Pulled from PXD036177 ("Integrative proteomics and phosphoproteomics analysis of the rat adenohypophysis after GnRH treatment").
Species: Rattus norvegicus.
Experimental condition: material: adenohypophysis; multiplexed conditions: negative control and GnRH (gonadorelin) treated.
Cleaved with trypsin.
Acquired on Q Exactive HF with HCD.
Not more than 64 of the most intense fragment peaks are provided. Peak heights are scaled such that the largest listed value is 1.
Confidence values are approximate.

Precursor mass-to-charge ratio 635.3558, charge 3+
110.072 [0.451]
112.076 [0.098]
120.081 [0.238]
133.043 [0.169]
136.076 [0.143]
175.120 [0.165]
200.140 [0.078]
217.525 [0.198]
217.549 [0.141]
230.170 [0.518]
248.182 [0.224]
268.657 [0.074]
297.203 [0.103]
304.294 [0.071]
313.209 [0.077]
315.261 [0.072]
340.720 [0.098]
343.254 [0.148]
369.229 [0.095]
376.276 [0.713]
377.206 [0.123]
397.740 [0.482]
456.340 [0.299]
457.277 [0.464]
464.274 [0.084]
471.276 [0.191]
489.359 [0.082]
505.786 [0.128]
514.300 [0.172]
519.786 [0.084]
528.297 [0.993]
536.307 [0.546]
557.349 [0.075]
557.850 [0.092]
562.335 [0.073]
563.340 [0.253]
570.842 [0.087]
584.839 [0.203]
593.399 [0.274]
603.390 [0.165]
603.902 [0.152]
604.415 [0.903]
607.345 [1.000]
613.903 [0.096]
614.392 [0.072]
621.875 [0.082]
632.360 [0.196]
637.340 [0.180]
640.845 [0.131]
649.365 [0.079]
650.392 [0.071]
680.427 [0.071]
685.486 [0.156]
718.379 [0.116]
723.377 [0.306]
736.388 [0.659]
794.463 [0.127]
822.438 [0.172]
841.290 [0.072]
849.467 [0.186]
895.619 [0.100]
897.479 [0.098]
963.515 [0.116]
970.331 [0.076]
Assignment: [TMT6plex]-IIHSGGFNLEAC[Carbamidomethyl]K[TMT6plex]
Confidence: 99%
Chemical formula: C79[13C]8H140N20[15N]2O23S
Calculated mass: 1903.0391 Da
Intensity explained: 58%
Precursor neutral mass: 1903.046 Da
Order not fixed by the main ion series: none
Peak identities: 110.072 imm. H | 120.081 imm. F | 133.043 imm. C(cam) | 230.170 whole tag | 268.657 y2^2 | 297.203 b3^2 | 315.261 a1 | 340.720 b4^2 | 343.254 b1 | 369.229 b5^2 | 376.276 y1 | 397.740 b6^2 | 456.340 b2 | 471.276 b7^2 | 519.786 b8-NH3^2 | 528.297 b8^2 | 536.307 y2 | 584.839 b9^2 | 593.399 b3 | 607.345 y3 | 640.845 b10-NH3^2 | 649.365 b10^2 | 680.427 b4 | 718.379 y4-H2O | 736.388 y4 | 849.467 y5 | 963.515 y6